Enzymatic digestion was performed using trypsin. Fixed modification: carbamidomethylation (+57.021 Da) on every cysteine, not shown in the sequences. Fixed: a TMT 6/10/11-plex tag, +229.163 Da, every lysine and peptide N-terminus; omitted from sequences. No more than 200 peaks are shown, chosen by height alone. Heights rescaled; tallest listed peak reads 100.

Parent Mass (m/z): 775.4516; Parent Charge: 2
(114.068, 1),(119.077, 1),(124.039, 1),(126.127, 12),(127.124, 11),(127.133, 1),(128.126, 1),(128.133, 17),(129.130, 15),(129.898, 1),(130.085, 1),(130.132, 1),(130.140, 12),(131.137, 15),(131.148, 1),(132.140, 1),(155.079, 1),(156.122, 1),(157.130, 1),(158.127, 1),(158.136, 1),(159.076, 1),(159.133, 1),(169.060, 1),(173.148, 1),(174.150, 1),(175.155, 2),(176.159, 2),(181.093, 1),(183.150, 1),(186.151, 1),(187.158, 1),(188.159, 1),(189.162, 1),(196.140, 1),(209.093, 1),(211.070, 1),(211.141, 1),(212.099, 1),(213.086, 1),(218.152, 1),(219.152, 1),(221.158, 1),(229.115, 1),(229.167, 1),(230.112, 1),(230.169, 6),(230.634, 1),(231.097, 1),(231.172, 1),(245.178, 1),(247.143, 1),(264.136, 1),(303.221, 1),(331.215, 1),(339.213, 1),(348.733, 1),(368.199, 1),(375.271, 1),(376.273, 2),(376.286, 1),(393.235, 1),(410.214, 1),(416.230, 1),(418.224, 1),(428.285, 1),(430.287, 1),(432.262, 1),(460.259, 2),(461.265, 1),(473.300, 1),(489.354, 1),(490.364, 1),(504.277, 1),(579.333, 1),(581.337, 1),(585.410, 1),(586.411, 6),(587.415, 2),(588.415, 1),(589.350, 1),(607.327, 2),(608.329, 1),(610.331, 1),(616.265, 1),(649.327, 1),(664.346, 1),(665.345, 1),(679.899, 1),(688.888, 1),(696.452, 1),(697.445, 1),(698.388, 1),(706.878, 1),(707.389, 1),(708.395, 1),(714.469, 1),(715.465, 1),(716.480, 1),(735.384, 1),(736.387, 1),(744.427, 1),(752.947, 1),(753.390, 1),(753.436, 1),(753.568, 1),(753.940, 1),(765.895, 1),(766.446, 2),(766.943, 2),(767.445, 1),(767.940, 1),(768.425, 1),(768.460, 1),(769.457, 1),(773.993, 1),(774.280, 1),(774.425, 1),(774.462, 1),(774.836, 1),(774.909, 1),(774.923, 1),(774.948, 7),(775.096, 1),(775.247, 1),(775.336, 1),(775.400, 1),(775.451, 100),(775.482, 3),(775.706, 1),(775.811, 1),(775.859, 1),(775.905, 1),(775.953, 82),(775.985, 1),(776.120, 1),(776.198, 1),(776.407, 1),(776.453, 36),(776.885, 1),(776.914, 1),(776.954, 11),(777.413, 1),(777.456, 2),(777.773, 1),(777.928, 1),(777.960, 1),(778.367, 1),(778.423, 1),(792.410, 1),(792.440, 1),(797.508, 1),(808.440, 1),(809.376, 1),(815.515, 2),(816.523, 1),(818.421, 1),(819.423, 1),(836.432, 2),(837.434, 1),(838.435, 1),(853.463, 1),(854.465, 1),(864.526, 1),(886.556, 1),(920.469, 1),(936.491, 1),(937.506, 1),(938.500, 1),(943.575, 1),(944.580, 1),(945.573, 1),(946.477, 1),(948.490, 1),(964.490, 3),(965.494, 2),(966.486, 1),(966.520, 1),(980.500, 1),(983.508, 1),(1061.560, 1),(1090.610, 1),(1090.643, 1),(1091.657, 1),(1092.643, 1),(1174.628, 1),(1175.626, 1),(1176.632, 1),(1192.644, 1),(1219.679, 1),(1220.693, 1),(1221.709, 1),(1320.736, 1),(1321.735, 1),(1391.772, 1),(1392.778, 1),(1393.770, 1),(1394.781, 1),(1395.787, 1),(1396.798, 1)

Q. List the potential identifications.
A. {"TEFGATQPLK": "99%"}

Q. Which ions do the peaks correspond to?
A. 126.13 [tag reporter]; 127.12 [tag reporter]; 127.13 [tag reporter]; 128.13 [tag reporter]; 128.13 [tag reporter]; 129.13 [tag reporter]; 130.13 [tag reporter]; 130.14 [tag reporter]; 131.14 [tag reporter]; 131.15 [tag reporter]; 132.14 [tag reporter isotope]; 183.15 [int(PL-CO)]; 211.14 [int(PL)]; 230.11 [int(TQ)]; 230.17 [cleaved tag]; 231.17 [cleaved tag isotope]; 303.22 [a1]; 331.22 [b1]; 376.27 [y1]; 432.26 [a2]; 460.26 [b2]; 461.27 [b2 isotope]; 489.35 [y2]; 579.33 [a3]; 586.41 [y3]; 587.42 [y3 isotope]; 588.42 [y3 2nd isotope]; 607.33 [b3]; 608.33 [b3 isotope]; 664.35 [b4]; 665.35 [b4 isotope]; 697.45 [y4-NH3]; 707.39 [a5]; 708.40 [a5 isotope]; 714.47 [y4]; 735.38 [b5]; 736.39 [b5 isotope]; 766.45 [p-H2O(2+)]; 766.94 [p-NH3(2+)]; 767.45 [p-NH3(2+) isotope]; 767.94 [p-NH3(2+) 2nd isotope]; 775.45 [p(2+)]; 797.51 [y5-H2O]; 808.44 [a6]; 815.52 [y5]; 816.52 [y5 isotope]; 818.42 [b6-H2O]; 819.42 [b6-H2O isotope]; 836.43 [b6]; 837.43 [b6 isotope]; 838.44 [b6 2nd isotope]; 886.56 [y6]; 936.49 [a7]; 943.58 [y7]; 944.58 [y7 isotope]; 946.48 [b7-H2O]; 964.49 [b7]; 965.49 [b7 isotope]; 1090.64 [y8]; 1174.63 [b9]; 1175.63 [b9 isotope]; 1176.63 [b9 2nd isotope]; 1219.68 [y9]

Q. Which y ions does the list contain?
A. y1, y2, y3, y4, y5, y6, y7, y8 and y9.

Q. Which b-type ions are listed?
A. b1, b2, b3, b4, b5, b6, b7 and b9.

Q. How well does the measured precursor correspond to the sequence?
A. Theory gives m/z 775.4531; the error is then -2.0 ppm.